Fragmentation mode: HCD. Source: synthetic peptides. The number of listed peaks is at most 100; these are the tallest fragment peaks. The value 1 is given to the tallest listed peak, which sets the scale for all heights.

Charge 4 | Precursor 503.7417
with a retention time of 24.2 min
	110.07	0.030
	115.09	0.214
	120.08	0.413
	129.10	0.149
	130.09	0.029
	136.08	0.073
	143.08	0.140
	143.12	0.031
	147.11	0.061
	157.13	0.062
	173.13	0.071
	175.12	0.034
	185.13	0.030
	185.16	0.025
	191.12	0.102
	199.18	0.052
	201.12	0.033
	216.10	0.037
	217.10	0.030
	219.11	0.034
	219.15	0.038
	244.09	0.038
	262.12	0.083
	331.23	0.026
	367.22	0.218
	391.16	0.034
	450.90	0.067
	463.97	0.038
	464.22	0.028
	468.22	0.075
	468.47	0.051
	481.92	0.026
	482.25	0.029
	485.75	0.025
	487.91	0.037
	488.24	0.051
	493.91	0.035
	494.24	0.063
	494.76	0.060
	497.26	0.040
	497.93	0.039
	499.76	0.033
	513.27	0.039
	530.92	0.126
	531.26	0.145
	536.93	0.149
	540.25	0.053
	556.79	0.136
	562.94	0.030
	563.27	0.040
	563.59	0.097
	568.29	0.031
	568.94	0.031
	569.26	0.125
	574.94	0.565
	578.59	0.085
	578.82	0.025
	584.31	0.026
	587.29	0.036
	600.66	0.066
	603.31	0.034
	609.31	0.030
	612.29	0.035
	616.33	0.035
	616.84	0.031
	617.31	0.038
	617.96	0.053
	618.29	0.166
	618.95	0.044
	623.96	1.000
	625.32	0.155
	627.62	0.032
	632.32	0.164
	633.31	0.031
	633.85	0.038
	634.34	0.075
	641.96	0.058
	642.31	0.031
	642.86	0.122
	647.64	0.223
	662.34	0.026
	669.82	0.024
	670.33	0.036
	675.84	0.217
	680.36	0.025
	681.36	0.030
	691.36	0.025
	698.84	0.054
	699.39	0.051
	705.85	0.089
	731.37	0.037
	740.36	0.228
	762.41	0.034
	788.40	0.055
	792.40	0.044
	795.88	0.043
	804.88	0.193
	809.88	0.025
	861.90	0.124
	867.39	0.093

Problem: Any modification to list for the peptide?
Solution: Negative.

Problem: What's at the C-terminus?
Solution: Arginine, R.

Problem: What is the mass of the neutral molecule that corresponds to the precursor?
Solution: 2010.938 Da, which is the difference m/z − 1.00728 multiplied by 4.

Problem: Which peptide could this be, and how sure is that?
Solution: AAFNEETHSYEIRTTSR (almost certain, 99%)

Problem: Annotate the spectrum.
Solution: 175.12: y(1), 367.22: y(6)(2+), 513.27: y(8)(2+), 556.79: y(9)(2+), 625.32: y(10)(2+), 675.84: y(11)(2+), 450.90: y(11)(3+), 740.36: y(12)(2+), 493.91: y(12)(3+), 804.88: y(13)(2+), 536.93: y(13)(3+), 861.90: y(14)(2+), 574.94: y(14)(3+), 623.96: y(15)(3+), 468.22: y(15)(4+), 647.64: y(16)(3+), 143.08: b(2), 795.88: y(13)-18(2+), 867.39: b(15)-17(2+), 115.09: a(2), 191.12: int AF-28, 216.10: int NE-28, 219.11: int AF, 244.09: int NE, 262.12: int FN, 391.16: int FNE, 110.07: immonium H, 120.08: immonium F, 136.08: immonium Y, 468.47: y(15)(4+) isotope, 494.24: y(12)(3+) isotope